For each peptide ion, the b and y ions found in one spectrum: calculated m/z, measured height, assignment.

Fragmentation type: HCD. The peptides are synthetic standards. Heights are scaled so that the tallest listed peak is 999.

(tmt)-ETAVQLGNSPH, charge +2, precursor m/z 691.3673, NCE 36
156.077 : 689 y1
253.130 : 999 y2
340.162 : 90 y3
359.213 : 140 b1
454.204 : 30 y4
460.260 : 110 b2
511.226 : 70 y5
531.298 : 370 b3
624.310 : 40 y6
630.366 : 390 b4
758.425 : 440 b5
871.509 : 140 b6
928.530 : 100 b7
1042.573 : 120 b8
1129.605 : 80 b9

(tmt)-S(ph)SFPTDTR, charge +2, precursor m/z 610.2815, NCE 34
175.119 : 150 y1
276.167 : 999 y2
397.169 : 60 b1
484.201 : 20 b2
589.294 : 80 y5
631.269 : 90 b3
736.362 : 30 y6
823.394 : 50 y7
944.396 : 150 b6

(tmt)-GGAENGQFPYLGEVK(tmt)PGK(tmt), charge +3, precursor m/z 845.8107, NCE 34
344.213 : 40 b2
376.276 : 170 y1
415.250 : 120 b3
433.297 : 60 y2
444.308 : 140 y4++
493.842 : 250 y5++
530.350 : 999 y3
544.293 : 200 b4
558.363 : 70 y6++
586.874 : 240 y7++
643.416 : 210 y8++
658.336 : 130 b5
715.357 : 120 b6
773.474 : 470 y10++
843.416 : 649 b7
847.008 : 150 y11++
887.608 : 240 y4
939.548 : 60 y13++
986.676 : 70 y5
990.484 : 619 b8
996.570 : 50 y14++
1003.541 : 380 b15++
1172.740 : 260 y7
1250.600 : 100 b10
1285.824 : 130 y8
1363.684 : 70 b11
1448.888 : 40 y9
1545.940 : 130 y10

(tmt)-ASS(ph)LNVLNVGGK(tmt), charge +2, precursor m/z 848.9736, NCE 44
301.207 : 999 b1
376.276 : 420 y1
388.239 : 430 b2
433.297 : 340 y2
490.319 : 819 y3
589.387 : 330 y4
703.430 : 380 y5
782.365 : 40 b5
816.514 : 200 y6
915.582 : 60 y7
1029.625 : 60 y8

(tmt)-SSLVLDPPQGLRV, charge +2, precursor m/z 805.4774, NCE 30
317.202 : 20 b1
404.234 : 20 b2
517.318 : 50 b3
616.387 : 60 b4
729.471 : 30 b5
766.457 : 999 y7
844.498 : 819 b6

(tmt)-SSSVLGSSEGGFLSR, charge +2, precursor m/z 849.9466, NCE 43
175.119 : 839 y1
262.151 : 270 y2
317.202 : 559 b1
375.235 : 120 y3
404.234 : 310 b2
491.266 : 999 b3
590.335 : 749 b4
636.346 : 539 y6
703.419 : 519 b5
760.440 : 320 b6
765.389 : 140 y7
847.472 : 150 b7
939.453 : 130 y9
996.474 : 300 y10
1063.547 : 130 b9
1109.559 : 250 y11
1120.568 : 100 b10
1177.590 : 270 b11
1208.627 : 130 y12
1295.659 : 140 y13

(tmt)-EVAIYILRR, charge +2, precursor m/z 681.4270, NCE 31
175.119 : 999 y1
331.220 : 50 y2
359.213 : 130 b1
458.281 : 90 b2
502.324 : 50 y8++
529.318 : 80 b3
594.371 : 250 b8++
642.402 : 130 b4
720.452 : 40 y5
805.466 : 100 b5
833.536 : 20 y6
904.573 : 60 y7
918.550 : 110 b6
1003.641 : 80 y8
1031.634 : 90 b7
1187.735 : 659 b8

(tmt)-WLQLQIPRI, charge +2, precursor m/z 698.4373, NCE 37
385.256 : 529 y3
416.250 : 799 b1
498.340 : 130 y4
529.334 : 420 b2
626.398 : 150 y5
632.890 : 210 b8++
657.392 : 779 b3
739.482 : 190 y6
770.476 : 480 b4
867.541 : 619 y7
898.535 : 999 b5
980.625 : 629 y8
1011.619 : 360 b6

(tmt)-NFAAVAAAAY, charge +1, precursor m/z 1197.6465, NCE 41
182.081 : 10 y1
344.213 : 599 b1
491.282 : 669 b2
562.319 : 999 b3
633.356 : 789 b4
732.424 : 260 b5
803.461 : 140 b6
874.498 : 30 b7

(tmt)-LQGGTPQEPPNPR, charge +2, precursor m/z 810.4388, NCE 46
175.119 : 260 y1
272.172 : 440 y2
343.254 : 500 b1
386.215 : 50 y3
471.313 : 280 b2
483.267 : 150 y4
518.265 : 10 y9++
528.334 : 160 b3
580.320 : 999 y5
585.356 : 310 b4
686.403 : 420 b5
709.363 : 20 y6
783.456 : 10 b6
911.515 : 70 b7
934.474 : 70 y8
1040.557 : 40 b8
1149.565 : 20 y11
1277.623 : 10 y12